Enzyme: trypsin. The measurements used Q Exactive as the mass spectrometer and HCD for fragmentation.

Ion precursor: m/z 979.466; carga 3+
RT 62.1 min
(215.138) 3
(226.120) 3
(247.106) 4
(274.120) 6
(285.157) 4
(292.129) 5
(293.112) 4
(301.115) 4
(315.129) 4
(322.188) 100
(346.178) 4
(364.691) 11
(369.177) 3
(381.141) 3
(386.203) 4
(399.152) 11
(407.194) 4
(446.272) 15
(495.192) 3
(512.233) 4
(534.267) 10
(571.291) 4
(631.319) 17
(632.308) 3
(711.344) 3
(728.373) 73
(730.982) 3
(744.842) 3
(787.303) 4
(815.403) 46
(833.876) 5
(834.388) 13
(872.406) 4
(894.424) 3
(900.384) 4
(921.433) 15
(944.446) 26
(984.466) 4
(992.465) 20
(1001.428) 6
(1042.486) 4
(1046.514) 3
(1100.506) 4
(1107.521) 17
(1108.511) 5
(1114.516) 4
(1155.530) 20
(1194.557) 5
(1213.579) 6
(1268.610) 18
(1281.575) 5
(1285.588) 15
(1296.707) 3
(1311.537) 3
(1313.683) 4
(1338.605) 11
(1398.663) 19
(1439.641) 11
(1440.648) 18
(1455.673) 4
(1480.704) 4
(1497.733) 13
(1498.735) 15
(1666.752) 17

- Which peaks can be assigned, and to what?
  322.188 → y2
534.267 → y4
631.319 → y5
728.373 → y6
364.691 → y6^2
815.403 → y7
944.446 → y8
1107.521 → y9
1194.557 → y10
1281.575 → y11
1338.605 → y12
1439.641 → y13
285.157 → b3
386.203 → b4
1042.486 → b9
1285.588 → b11
1398.663 → b12
1497.733 → b13
711.344 → y6-NH3
369.177 → b4-NH3
1480.704 → b13-NH3
215.138 → int(TL)
293.112 → int(YE)
407.194 → int(PPPD)
495.192 → int(EHNN)
1440.648 → y13 iso1
1498.735 → b13 iso1

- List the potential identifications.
  GQVTLYEHNNELVTGSSYESPPPDFR
Reliability: 0.99

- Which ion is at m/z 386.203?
  Ion: b4. m/z: 386.203. Corresponds to the first 4 residues (GQVT), charge 1+.

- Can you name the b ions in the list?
  b3, b4, b9, b11, b12 and b13.